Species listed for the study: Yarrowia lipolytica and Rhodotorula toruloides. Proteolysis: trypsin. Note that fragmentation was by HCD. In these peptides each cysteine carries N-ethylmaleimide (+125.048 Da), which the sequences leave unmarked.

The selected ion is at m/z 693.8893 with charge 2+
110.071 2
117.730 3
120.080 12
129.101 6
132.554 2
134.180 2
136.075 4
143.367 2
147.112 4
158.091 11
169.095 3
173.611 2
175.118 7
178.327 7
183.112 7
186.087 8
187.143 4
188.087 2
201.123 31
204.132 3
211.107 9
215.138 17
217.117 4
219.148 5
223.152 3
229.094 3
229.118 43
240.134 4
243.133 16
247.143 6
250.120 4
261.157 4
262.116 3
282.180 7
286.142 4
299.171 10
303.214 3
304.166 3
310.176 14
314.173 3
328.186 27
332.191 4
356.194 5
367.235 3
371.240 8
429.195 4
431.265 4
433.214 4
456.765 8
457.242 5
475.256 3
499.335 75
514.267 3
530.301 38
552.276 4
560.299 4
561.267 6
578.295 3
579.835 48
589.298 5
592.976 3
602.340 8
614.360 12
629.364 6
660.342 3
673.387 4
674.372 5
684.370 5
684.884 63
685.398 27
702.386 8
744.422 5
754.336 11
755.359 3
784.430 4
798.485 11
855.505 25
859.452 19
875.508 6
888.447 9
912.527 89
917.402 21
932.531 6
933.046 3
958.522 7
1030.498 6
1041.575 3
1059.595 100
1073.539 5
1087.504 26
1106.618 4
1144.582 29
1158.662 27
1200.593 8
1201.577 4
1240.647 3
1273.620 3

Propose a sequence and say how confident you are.
EVVFGGLADPVRK
Probability correct: 0.99
Alternative assignments: none found

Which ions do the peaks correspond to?
120.080 → immonium F
129.101 → y1-H2O
147.112 → y1
201.123 → a2
211.107 → b2-H2O
219.148 → VF-CO internal
229.118 → b2
247.143 → VF internal
299.171 → GGLA internal
303.214 → y2
304.166 → VFG internal
310.176 → b3-H2O
328.186 → b3
456.765 → y9++
457.242 → b4-H2O
475.256 → b4
499.335 → y4
514.267 → b5-H2O
530.301 → y10++
579.835 → y11++
589.298 → b6
614.360 → y5
629.364 → y12++
684.370 → b7-H2O
684.884 → p-H2O++
685.398 → y6
702.386 → b7
798.485 → y7
855.505 → y8
888.447 → b9
912.527 → y9
1041.575 → y10-H2O
1059.595 → y10
1158.662 → y11
Probably mixed in: LEADVDALEVANK (2+, m/z 693.86): b2 243.133, y2 261.157, b3 314.173, y3 332.191, b4 429.195, y6 673.387, y7 744.422, y8 859.452, y9 958.522, y11 1144.582, y12 1273.620